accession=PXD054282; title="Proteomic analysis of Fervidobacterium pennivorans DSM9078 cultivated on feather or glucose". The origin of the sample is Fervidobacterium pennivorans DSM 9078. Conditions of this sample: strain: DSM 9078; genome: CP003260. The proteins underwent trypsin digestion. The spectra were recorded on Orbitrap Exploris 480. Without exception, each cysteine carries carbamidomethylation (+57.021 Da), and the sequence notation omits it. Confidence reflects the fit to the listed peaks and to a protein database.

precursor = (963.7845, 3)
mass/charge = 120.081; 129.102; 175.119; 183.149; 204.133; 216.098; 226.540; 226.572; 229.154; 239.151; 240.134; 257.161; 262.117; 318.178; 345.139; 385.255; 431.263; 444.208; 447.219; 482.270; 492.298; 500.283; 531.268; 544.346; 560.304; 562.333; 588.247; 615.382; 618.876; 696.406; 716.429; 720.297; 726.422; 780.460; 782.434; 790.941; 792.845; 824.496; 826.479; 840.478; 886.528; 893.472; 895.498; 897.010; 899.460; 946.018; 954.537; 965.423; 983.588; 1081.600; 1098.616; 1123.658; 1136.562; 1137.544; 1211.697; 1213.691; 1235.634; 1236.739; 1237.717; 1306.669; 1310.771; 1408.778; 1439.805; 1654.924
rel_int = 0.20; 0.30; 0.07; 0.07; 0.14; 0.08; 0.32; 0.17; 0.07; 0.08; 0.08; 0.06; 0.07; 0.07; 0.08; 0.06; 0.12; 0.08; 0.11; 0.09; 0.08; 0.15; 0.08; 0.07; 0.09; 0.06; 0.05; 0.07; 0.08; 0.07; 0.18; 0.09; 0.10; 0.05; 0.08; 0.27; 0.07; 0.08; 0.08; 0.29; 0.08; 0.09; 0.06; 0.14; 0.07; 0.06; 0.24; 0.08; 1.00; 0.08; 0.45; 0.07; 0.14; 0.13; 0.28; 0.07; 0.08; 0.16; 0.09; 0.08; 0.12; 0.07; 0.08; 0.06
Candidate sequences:
1. TM(+15.99)GGGSVNPATGEFNFAVNEGYLIENGK [90%]
Cleavages seen: 9 of 27
Organism: Fervidobacterium pennivorans
Measured neutral mass: 2888.332 Da
Fragment matches:
204.133: y2
318.178: y3
447.219: y4
560.304: y5
893.472: y8
1136.562: y10
1235.634: y11
1306.669: y12
720.297: b8
129.102: y1-H2O
588.247: b7-H2O
120.081: immonium F